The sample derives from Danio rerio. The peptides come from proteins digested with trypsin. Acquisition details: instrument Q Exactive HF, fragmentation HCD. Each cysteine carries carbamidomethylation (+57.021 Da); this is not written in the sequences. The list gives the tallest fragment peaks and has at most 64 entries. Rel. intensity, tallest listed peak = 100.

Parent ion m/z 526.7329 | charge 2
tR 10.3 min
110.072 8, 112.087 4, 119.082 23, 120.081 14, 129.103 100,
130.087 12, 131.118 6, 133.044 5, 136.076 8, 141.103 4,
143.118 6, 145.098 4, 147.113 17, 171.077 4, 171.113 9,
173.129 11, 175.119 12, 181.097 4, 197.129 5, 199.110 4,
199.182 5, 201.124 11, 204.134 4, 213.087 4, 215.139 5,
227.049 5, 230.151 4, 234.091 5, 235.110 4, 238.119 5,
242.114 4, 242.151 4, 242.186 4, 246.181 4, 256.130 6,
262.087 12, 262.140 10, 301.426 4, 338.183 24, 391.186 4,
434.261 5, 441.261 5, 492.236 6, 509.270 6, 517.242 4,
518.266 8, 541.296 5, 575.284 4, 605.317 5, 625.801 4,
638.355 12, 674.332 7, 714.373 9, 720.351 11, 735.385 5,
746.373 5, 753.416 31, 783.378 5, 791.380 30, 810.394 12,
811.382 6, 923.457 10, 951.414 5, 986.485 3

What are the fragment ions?
y_1 at 147.113, y_2 at 262.140, y_3 at 391.186, y_4 at 492.236, y_5 at 605.317, y_6 at 720.351, y_7 at 791.380, y_8 at 951.414, b_2 at 262.087, y_1-H2O at 129.103, y_1-NH3 at 130.087, a_2 at 234.091, imm. C(cam) at 133.044

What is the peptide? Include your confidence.
TCADLTEDK (near certain, 99%)

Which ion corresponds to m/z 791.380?
Ion y_7 is the peak at m/z 791.380: the last 7 residues (ADLTEDK), charge 1+.